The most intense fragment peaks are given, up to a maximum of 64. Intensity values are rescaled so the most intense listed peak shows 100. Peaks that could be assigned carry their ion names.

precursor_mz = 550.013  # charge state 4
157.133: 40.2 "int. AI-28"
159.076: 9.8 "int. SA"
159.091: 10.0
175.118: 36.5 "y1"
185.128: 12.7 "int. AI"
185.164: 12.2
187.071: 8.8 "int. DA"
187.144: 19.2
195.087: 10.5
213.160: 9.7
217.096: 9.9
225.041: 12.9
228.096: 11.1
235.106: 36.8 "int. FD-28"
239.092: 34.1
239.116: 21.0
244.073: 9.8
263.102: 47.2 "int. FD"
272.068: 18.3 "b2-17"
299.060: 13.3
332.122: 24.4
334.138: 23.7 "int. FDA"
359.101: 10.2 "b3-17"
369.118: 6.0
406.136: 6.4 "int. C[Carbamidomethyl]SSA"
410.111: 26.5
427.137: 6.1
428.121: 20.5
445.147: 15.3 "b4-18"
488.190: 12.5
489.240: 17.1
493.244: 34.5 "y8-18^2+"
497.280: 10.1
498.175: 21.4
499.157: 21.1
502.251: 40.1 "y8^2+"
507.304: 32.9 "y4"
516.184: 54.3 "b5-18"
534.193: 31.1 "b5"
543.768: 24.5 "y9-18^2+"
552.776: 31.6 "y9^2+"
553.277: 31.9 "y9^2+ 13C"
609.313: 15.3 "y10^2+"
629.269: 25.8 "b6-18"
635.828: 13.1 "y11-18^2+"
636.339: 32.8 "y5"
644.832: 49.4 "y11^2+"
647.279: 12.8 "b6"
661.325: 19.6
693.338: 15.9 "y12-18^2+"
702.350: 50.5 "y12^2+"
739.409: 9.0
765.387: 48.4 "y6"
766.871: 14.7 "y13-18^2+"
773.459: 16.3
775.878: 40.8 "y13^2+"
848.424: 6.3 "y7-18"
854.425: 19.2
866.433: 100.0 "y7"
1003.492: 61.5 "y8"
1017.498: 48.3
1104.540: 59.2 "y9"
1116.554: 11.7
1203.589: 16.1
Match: QC[Carbamidomethyl]SSAIFDALTHTEEGFKR, probability 99%
Modified residues: carbamidomethylation on C2; Chemical formula: C94H145N27O32S; Theoretical neutral mass: 2196.0270 Da; Share of listed intensity explained: 70%; Backbone bonds with an ion: 12 of 18; Taxon: Mytilus edulis

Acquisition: The biological material was derived from Mytilus edulis. Experimental condition: material: digestive gland mitochondria; extract: phosphoprotein enrichment; treatment: normoxic control. Digestion enzyme: trypsin. Recorded on Q Exactive.